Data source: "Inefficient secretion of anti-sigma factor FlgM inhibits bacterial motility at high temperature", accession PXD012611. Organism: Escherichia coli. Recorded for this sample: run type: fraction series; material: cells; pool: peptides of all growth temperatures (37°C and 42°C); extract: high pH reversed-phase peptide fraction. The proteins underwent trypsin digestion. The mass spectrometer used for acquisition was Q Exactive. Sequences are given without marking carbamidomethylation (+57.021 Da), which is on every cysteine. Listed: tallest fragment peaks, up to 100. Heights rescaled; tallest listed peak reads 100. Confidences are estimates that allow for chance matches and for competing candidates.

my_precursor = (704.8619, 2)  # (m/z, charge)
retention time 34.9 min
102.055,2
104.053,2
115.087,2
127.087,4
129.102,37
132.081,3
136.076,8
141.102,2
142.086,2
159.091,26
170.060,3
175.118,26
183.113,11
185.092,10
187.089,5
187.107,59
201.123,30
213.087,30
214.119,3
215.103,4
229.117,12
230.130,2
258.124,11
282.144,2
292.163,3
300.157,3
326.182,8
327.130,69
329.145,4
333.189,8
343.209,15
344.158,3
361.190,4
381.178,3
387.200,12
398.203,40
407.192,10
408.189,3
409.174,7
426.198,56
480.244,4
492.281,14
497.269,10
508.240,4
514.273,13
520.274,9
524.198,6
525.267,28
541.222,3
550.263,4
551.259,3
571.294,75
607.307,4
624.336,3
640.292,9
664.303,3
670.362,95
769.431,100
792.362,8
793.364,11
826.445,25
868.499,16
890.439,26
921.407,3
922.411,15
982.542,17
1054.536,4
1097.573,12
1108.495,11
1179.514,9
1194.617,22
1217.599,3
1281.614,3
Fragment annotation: 175.118: y1, 185.092: PD-CO internal, 187.107: a2, 213.087: PD internal, 214.119: NV internal, 215.103: b2, 326.182: y3-NH3, 327.130: PDN internal, 329.145: DNV internal, 343.209: y3, 409.174: b4-H2O, 426.198: VPDN internal, 514.273: y5, 524.198: b5-NH3, 525.267: PDNVV internal, 541.222: b5, 571.294: y6, 624.336: PDNVVV internal, 640.292: b6, 670.362: y7, 769.431: y8, 868.499: y9, 982.542: y10, 1097.573: y11, 1194.617: y12
Possible identities: {"DVPDNVVVGGNPAR": "near certain"}
Elemental formula: C59H97N19O21 | Mass error: -1.0 ppm | Explained intensity: 62% | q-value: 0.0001 | Taxon: Escherichia coli | Precursor neutral mass: 1407.709 Da
Likely also present: KYDIPVVM(ox)DSAR [z=2] - 292.163: b2, 333.189: y3, 407.192: b3, 520.274: b4, 890.439: y8, 1281.614: y11